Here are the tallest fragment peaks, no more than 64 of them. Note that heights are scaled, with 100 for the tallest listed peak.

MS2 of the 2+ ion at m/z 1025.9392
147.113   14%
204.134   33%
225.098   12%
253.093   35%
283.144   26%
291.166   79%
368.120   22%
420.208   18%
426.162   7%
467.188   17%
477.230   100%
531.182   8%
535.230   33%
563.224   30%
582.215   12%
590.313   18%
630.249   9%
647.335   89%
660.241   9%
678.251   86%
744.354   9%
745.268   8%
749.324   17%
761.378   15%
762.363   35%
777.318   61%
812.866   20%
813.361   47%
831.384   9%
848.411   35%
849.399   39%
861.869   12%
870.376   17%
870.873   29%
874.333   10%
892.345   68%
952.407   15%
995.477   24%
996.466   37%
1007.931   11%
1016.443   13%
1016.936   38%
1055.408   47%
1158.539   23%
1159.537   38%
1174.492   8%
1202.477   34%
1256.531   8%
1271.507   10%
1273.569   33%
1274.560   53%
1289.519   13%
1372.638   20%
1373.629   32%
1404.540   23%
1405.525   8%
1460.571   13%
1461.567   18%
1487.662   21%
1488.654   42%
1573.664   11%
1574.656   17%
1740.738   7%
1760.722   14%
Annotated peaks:
- 147.113: y1
- 204.134: y2
- 225.098: DH-CO internal
- 253.093: DH internal
- 283.144: a2
- 291.166: y3
- 368.120: DHD internal
- 420.208: y4
- 426.162: b3
- 467.188: DHDV internal
- 477.230: y5
- 531.182: YDHD internal
- 535.230: a4
- 563.224: b4
- 590.313: y6
- 647.335: y7
- 660.241: b5-H2O
- 678.251: b5
- 744.354: y8-H2O
- 749.324: a6
- 762.363: y8
- 777.318: b6
- 813.361: y15^2+
- 831.384: y9-H2O
- 849.399: y9
- 861.869: y16-H2O^2+
- 870.873: y16^2+
- 874.333: b7-H2O
- 892.345: b7
- 952.407: y17^2+
- 996.466: y10
- 1016.936: prec-H2O^2+
- 1055.408: b8
- 1159.537: y11
- 1174.492: a9
- 1202.477: b9
- 1256.531: y12-H2O
- 1271.507: b10-H2O
- 1274.560: y12
- 1289.519: b10
- 1373.629: y13
- 1404.540: b11
- 1461.567: b12
- 1488.654: y14
- 1574.656: b13
- 1740.738: y16
- 1760.722: b15
Match: FYDHDVDYFSN[+0.9840]GIGESGK
Est. probability: 0.99
Next best: -
PTMs: deamidation on N11 | Elemental formula: C92H123N21O33 | Monoisotopic mass: 2049.8592 Da | Precursor mass error: +2.3 ppm | Matched intensity: 83% | Stretches of unproven order: none

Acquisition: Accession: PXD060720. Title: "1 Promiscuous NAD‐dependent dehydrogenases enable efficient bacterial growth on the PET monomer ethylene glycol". Taxonomy: Paracoccus denitrificans SD1. Recorded for this sample: material: cells. The protein sample was treated with trypsin for digestion. Acquisition: HCD on Orbitrap Exploris 480.